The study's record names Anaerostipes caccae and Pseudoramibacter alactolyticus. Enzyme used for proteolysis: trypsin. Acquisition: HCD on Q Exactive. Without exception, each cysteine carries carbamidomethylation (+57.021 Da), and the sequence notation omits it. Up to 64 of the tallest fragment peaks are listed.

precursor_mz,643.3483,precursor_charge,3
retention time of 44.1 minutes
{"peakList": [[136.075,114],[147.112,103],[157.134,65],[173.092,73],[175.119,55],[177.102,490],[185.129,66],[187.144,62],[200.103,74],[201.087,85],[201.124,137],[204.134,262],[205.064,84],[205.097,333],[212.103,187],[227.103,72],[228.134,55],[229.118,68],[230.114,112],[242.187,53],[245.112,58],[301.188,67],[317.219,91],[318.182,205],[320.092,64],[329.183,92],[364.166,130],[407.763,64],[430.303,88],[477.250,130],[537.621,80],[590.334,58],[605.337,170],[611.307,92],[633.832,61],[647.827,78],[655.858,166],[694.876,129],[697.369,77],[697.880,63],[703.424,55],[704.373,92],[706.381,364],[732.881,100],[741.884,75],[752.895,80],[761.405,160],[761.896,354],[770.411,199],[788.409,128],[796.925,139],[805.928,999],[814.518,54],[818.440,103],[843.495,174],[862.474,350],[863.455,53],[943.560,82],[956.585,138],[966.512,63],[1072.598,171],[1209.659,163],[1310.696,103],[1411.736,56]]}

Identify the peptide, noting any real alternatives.
GFIAQTTHEELRDLLGK, probability 0.99

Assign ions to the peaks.
147.11 is y1+; 157.13 is int IA-CO; 177.10 is a2+; 185.13 is int IA; 200.10 is int AQ; 201.12 is int DL-CO; 204.13 is y2+; 205.10 is b2+; 212.10 is int QT-H2O; 229.12 is int DL; 230.11 is int QT; 317.22 is y3+; 318.18 is b3+; 407.76 is y7++; 430.30 is y4+; 537.62 is y14+++; 605.34 is y10++; 655.86 is y11++; 697.37 is y12-H2O++; 706.38 is y12++; 761.41 is y13-H2O++; 761.90 is y13-NH3++; 770.41 is y13++; 796.93 is y14-H2O++; 805.93 is y14++; 814.52 is y7+; 862.47 is y15++; 943.56 is y8+; 1072.60 is y9+; 1209.66 is y10+; 1310.70 is y11+